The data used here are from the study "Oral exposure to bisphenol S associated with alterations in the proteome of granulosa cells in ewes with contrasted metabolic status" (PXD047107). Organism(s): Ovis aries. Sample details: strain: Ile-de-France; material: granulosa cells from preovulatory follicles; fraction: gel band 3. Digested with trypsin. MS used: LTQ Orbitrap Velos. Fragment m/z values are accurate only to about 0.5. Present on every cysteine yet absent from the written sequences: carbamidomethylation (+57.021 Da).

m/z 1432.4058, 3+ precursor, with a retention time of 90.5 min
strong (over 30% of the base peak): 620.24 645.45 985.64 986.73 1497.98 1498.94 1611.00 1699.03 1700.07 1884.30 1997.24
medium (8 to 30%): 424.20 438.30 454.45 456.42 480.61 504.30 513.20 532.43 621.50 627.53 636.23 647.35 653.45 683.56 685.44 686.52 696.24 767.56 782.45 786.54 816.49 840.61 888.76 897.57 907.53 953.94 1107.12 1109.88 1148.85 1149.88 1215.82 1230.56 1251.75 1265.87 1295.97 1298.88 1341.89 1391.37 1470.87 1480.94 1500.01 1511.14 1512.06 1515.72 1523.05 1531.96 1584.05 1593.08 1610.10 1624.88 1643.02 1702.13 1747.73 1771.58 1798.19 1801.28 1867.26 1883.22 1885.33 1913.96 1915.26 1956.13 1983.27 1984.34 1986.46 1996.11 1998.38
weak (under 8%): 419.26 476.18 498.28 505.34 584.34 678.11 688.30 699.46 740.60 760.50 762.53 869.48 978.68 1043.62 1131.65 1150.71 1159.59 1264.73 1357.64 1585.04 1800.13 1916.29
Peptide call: SAPSVTLFPPSKEELDTNKATVVCLISDFYPGSVNVVWK (prob. 0.90)
Monoisotopic mass: 4294.1872 Da; Error: +2.0 ppm; Organism: Ovis aries; Measured neutral mass: 4294.196 Da
Ion assignments:
  627.53 y5-H2O+
  645.45 y5+
  888.76 y8+
  985.64 y9+
  1131.65 y10-NH3+
  1148.85 y10+
  1149.88 y10+ isotope
  1295.97 y11+
  1341.89 b13+
  1470.87 b14+
  1480.94 y13-NH3+
  1497.98 y13+
  1498.94 y13+ isotope
  1584.05 b15+
  1585.04 b15+ isotope
  1593.08 y14-H2O+
  1611.00 y14+
  1800.13 b17+
  1883.22 b35++
  1884.30 y16+
  1885.33 y16+ isotope
  1913.96 b18+
  1983.27 y17+
  1984.34 y17+ isotope